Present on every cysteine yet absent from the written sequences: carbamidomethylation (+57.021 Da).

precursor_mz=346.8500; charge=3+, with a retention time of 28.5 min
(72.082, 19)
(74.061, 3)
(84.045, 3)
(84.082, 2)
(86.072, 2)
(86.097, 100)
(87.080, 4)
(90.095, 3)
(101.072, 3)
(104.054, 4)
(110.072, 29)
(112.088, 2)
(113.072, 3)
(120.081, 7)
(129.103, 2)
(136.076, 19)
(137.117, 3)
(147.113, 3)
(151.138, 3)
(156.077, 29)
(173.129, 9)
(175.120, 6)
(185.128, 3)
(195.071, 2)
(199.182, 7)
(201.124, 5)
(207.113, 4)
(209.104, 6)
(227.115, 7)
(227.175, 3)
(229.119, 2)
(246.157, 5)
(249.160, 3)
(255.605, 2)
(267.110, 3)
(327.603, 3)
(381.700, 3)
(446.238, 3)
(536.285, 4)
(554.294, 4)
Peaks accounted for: immonium V at 72.082, immonium E-H2O at 84.045, immonium L/I at 86.097, immonium H at 110.072, immonium Y at 136.076, y1 at 156.077, int EV-CO at 201.124, y2-H2O at 209.104, y2 at 227.115, int EV at 229.119, a2 at 249.160, int HE at 267.110, y7++ at 381.700, y5-H2O at 536.285, y5 at 554.294
Sequences that fit:
- LYAHEVVAH: probable, 95%
PTMs: none; Elemental formula: C48H71N13O13; Precursor error: -1.2 ppm; Matched intensity: 72%; Protein: Acyl-CoA dehydrogenase family member 11 (ACAD11, Q709F0); Precursor neutral mass: 1037.528 Da

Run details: The biological source of the sample is Homo sapiens. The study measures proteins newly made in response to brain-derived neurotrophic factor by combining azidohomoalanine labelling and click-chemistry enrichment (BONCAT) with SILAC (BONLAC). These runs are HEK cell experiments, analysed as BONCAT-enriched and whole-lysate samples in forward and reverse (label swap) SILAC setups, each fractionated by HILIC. Method used for fragmentation: HCD.